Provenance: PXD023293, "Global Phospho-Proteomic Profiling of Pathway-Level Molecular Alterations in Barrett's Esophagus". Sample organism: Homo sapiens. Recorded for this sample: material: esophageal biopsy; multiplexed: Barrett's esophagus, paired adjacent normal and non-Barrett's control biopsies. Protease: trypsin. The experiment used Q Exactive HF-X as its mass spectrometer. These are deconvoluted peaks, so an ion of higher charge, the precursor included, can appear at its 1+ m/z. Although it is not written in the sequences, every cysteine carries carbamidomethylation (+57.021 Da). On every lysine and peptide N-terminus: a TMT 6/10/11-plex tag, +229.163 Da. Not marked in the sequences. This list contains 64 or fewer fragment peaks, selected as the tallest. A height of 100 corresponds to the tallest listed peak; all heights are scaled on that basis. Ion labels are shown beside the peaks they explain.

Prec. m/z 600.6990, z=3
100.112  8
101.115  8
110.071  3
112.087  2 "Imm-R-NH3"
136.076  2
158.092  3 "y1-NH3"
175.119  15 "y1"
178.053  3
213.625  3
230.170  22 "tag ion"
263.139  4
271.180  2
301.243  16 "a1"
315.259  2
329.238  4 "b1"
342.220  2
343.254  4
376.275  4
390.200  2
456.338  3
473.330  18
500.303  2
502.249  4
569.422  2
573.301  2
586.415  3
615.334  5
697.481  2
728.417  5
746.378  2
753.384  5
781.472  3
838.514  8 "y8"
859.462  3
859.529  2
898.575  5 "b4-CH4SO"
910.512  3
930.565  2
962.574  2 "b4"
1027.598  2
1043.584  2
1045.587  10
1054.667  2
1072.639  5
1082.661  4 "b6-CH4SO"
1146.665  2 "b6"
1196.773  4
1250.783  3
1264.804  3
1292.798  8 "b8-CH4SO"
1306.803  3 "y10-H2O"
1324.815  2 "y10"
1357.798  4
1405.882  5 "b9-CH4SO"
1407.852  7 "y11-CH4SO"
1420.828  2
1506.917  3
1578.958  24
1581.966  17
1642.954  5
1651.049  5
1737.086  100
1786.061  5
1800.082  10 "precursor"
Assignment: VM[Oxidation]EKPSPLLVGR [0.90]
Calculated mass: 1799.0745 Da | Precursor error: +0.4 ppm | Explained intensity: 28%